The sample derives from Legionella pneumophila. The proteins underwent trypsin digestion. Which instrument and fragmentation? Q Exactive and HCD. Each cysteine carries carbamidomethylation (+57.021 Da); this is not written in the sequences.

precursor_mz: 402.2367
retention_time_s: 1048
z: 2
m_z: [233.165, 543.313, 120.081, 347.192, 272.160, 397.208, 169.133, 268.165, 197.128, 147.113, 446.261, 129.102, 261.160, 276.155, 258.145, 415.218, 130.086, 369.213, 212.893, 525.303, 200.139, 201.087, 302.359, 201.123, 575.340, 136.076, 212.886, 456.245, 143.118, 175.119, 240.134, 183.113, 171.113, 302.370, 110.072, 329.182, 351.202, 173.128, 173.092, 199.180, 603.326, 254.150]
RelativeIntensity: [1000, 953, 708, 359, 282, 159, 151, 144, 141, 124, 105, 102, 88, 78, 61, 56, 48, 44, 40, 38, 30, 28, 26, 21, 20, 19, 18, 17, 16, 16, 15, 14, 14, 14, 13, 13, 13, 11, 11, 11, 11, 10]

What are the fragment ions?
y1+: 147.113
y2+: 276.155
y3+: 347.192
y4+: 446.261
y5+: 543.313
y5++: 272.160
b2+: 261.160
y1-H2O+: 129.102
y1-NH3+: 130.086
y2-H2O+: 258.145
y3-H2O+: 329.182
y5-H2O+: 525.303
a2+: 233.165
internal VA-CO: 143.118
internal PV-CO: 169.133
internal VA: 171.113
internal AE-CO: 173.092
internal PV: 197.128
internal AE: 201.087
internal PVA: 268.165
internal PVAE: 397.208
immonium F: 120.081

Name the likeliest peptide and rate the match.
  FIPVAEK - high

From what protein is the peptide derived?
Two component histidine kinase, GGDEF domain protein/EAL domain protein (csrD, A0A378K697), residues 453 to 459; number of other genes with the same peptide: 6.

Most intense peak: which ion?
m/z 233.165: a2+, the first 2 residues (FI), charge 1+, minus CO.

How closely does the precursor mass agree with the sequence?
The computed m/z is 402.2367; the error is therefore -0.1 ppm.

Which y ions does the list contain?
y1, y2, y3, y4 and y5.